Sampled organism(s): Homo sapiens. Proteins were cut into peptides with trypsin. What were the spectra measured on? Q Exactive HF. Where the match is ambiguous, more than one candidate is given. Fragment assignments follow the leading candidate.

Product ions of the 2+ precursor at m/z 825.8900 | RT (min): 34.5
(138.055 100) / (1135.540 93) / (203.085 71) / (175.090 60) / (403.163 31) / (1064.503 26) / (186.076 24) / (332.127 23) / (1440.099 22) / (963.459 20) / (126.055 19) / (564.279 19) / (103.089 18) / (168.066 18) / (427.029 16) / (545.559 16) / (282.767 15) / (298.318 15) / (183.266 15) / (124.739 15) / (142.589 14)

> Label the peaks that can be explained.
564.279: y4; 963.459: y8; 1064.503: y9 +T; 1135.540: y10 +A; 203.085: b2 +AM; 332.127: b3 +E; 403.163: b4 +A; 175.090: a2

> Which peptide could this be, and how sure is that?
#1 AMEALATAEQAC[Carbamidomethyl]KEK: probable

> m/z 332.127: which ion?
m/z 332.127 is identified as b3, representing the first 3 residues (AME), charge 1+.